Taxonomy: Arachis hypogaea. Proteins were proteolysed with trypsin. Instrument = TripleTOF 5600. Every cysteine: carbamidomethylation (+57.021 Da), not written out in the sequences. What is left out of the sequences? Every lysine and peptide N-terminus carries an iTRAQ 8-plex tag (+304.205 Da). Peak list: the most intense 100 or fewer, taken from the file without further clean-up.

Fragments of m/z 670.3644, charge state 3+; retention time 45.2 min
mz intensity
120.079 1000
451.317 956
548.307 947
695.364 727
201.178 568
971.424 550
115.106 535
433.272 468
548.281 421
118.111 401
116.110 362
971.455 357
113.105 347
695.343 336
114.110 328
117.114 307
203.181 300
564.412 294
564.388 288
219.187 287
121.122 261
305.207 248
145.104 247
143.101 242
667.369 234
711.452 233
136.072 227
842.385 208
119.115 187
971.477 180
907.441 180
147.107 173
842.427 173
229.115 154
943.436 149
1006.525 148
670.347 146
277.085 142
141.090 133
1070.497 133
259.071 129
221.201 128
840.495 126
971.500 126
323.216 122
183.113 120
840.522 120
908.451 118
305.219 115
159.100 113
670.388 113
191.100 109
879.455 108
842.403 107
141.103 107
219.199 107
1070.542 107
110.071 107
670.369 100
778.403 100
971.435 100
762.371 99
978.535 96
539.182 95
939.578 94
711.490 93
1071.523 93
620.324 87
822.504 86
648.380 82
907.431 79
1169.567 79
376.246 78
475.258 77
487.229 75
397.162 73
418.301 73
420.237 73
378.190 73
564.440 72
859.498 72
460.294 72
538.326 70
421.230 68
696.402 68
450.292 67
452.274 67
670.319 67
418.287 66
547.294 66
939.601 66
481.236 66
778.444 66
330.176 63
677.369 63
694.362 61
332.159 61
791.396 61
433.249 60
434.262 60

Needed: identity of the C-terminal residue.
Lysine [K].

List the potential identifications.
QDFM[+15.9949]EVVEFLK, probability 0.99

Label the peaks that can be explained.
ion	m/z
reporter	113.105
reporter	114.110
reporter	115.106
reporter	116.110
reporter	117.114
reporter	118.111
reporter	119.115
reporter	121.122
b1	433.272
y1	451.317
int. DFM[+15.9949]E	539.182
b2	548.307
y2	564.412
a3	667.369
parent+++	670.369
b3-H2O	677.369
b3	695.364
b4-CH4SO	778.403
y4-H2O	822.504
y4	840.522
b4	842.403
b5-CH4SO	907.441
b5-CH4SO iso1	908.451
y5	939.578
b5	971.435
b6	1070.497
b7	1169.567

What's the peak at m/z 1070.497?
m/z 1070.497 is identified as b6, representing the first 6 residues (QDFMEV), charge 1+.